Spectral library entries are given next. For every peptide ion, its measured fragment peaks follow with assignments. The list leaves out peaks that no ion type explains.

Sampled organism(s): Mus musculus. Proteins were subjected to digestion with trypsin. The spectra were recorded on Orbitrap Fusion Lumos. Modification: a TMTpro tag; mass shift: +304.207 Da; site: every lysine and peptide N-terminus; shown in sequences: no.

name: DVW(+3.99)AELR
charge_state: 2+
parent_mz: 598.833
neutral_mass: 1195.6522
peak_list:
  - [288.203, 999, "y2"]
  - [175.119, 654, "y1"]
  - [777.425, 399, "y6"]
  - [909.465, 199, "b5"]
  - [420.241, 182, "b1"]
  - [417.245, 159, "y3"]
  - [305.214, 149, "whole tag"]
  - [158.092, 145, "y1-NH3"]
  - [271.176, 136, "y2-NH3"]
  - [661.329, 120, "y5-NH3"]
  - [780.423, 117, "b4"]
  - [709.384, 104, "b3"]
  - [519.311, 51, "b2"]
  - [112.087, 43, "immonium R-NH3"]
  - [881.468, 36, "a5"]
  - [488.282, 31, "y4"]
Est. probability: 90%

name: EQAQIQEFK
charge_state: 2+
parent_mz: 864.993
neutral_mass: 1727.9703
peak_list:
  - [761.411, 999, "b4"]
  - [451.320, 970, "y1"]
  - [434.257, 757, "b1"]
  - [305.214, 636, "whole tag"]
  - [633.352, 535, "b3"]
  - [598.388, 503, "y2"]
  - [874.496, 488, "b5"]
  - [855.485, 336, "y4"]
  - [562.315, 325, "b2"]
  - [1002.554, 300, "b6"]
  - [968.573, 211, "y5"]
  - [406.262, 199, "a1"]
  - [727.430, 185, "y3"]
  - [733.420, 172, "a4"]
  - [605.359, 152, "a3"]
  - [709.421, 136, "y3-H2O"]
  - [534.320, 111, "a2"]
  - [405.174, 89, "int(QEF)"]
Est. probability: 99%